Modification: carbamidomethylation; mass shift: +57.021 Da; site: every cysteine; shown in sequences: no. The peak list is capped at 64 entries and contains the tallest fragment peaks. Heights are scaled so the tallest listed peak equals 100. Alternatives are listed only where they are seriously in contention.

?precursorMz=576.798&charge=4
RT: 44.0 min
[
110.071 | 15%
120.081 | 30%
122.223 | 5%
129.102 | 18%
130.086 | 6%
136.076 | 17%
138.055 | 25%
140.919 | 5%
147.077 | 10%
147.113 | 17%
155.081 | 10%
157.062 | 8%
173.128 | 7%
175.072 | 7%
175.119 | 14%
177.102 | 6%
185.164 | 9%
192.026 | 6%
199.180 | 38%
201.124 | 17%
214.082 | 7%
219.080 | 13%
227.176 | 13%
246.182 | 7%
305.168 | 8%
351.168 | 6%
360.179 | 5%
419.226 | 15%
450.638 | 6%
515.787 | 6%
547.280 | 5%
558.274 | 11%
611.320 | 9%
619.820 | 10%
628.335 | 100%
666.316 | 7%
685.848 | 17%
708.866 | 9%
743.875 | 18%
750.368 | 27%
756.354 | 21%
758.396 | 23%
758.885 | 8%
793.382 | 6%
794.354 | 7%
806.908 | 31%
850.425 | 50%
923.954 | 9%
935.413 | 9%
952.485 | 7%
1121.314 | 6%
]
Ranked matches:
- LLSSGFSLEDPQTHANRIYR [99%]
PTMs: none
Specificity: one end was not made by the enzyme
Order not fixed by the main ion series: P11-Q12, T13-Y19
Identified fragments:
mz,ion
110.071,imm(H)
120.081,imm(F)
136.076,imm(Y)
147.077,int. SS-28
157.062,int. SS-18
173.128,int. LS-28
175.072,int. SS
175.119,y1
199.180,a2
201.124,int. LS
227.176,b2
419.226,y10(3+)
515.787,y8(2+)
619.820,y10-17(2+)
628.335,y10(2+)
685.848,y11(2+)
750.368,y12(2+)
806.908,y13(2+)
850.425,y14(2+)
923.954,y15(2+)
952.485,y16(2+)

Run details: Species in the dataset: Homo sapiens and Mus musculus. Recorded for this sample: strain: C57BL/6; material: cerebellum; genotype: Sacs knockout; extract: whole tissue lysate (8 M urea); method: Orbitrap Exploris 480. The digesting enzyme was trypsin. Precursors were fragmented using HCD.